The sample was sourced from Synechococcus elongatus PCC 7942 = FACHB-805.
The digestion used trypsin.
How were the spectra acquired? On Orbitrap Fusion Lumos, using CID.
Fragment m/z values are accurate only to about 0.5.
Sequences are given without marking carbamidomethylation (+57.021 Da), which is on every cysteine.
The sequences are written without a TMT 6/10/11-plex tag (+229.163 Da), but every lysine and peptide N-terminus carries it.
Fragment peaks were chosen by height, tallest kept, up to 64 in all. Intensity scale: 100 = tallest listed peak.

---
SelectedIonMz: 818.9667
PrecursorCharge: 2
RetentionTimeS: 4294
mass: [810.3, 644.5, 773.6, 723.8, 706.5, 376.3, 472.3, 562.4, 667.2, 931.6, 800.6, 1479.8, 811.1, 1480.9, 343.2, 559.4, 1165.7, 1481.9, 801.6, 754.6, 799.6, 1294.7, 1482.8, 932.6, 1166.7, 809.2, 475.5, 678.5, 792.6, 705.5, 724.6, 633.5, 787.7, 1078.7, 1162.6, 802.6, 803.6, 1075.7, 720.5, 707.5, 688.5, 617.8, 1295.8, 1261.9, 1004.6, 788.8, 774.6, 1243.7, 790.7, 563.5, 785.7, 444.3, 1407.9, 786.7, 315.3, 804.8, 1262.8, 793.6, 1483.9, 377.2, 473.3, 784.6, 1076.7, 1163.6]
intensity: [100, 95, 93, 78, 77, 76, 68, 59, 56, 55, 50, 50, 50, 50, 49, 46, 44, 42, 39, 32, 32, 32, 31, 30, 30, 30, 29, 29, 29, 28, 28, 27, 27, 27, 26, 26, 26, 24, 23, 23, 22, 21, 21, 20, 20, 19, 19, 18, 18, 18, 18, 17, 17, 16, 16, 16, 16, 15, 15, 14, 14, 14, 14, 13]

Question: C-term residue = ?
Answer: K, lysine.

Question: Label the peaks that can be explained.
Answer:
mz,ion
376.3,y1 +K
475.5,y2 +V
562.4,y3 +S
633.5,y4 +A
720.5,y5 +S
931.6,y7 +NP
1078.7,y8 +F
1165.7,y9 +S
1294.7,y10 +E
343.2,b1 +L
472.3,b2 +E
559.4,b3 +S
706.5,b4 +F
1004.6,b7 +NPS
1075.7,b8 +A
1162.6,b9 +S
688.5,b4-H2O
1243.7,b10-H2O
315.3,a1
444.3,a2
678.5,a4
810.3,precursor-H2O^2
377.2,y1 iso1
473.3,b2 iso1
563.5,y3 iso1
707.5,b4 iso1
932.6,y7 iso1
1076.7,b8 iso1
1163.6,b9 iso1
1166.7,y9 iso1
1295.8,y10 iso1

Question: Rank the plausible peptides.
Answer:
1. LESFNPSASVK [near certain, 99%]